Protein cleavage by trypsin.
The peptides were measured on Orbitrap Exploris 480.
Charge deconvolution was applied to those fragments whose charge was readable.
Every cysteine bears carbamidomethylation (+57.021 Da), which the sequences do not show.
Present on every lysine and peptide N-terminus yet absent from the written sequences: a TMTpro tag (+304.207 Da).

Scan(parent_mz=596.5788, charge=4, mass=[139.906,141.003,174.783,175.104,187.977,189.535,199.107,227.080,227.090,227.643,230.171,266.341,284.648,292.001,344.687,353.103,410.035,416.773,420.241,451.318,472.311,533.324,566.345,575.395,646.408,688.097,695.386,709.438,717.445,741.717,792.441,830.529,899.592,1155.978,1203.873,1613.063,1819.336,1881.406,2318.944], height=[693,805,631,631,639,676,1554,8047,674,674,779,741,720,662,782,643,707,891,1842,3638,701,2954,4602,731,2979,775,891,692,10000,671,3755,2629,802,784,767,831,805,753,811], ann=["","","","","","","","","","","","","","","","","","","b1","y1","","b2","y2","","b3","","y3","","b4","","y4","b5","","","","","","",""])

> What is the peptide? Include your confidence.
{"DIIAILGM[Oxidation]DELSPEDK": 0.99}

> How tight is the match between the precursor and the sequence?
Calculation gives m/z 596.5785, hence an error of +0.5 ppm.

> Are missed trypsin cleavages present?
Missed cleavages: none.